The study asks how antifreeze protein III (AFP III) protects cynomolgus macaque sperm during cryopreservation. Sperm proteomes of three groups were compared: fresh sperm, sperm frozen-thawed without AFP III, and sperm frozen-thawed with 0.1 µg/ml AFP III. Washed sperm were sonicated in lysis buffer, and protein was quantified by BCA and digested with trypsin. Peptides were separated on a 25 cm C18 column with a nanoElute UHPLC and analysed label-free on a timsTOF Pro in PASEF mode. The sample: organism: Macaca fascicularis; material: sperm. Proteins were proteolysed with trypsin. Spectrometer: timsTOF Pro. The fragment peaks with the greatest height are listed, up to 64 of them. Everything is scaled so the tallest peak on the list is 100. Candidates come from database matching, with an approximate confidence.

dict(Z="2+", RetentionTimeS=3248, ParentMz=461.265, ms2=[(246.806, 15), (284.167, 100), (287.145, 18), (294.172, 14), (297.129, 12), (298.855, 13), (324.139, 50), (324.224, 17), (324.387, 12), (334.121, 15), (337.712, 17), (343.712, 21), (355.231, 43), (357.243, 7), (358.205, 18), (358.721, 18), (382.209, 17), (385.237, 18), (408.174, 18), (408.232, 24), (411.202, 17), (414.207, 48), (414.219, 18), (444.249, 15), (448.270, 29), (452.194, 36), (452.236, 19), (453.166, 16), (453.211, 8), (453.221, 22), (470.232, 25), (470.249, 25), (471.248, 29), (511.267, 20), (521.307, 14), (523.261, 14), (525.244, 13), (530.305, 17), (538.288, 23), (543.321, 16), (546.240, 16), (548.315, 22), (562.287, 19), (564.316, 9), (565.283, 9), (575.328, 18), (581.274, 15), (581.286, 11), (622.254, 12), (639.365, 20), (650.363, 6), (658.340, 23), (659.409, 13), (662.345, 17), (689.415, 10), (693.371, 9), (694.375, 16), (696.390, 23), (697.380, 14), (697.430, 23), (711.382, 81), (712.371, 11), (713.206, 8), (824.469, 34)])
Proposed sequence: PILQWHK 0.95
PTMs: none | Monoisotopic mass: 920.5232 Da | Share of listed intensity explained: 27% | Bond coverage: 5 of 6 | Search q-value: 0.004 | Observed mass: 920.515 Da | Cleavage: one end was not made by the enzyme | Order taken from the database: H6-K7
What each peak is:
  284.17 y_2
  711.38 y_5
  355.23 int. ILQ
  824.47 y_6
  470.25 y_3
  453.22 y_3-NH3
  452.24 y_3-H2O
  324.22 b_3
  581.29 y_4-NH3
  565.28 int. LQWH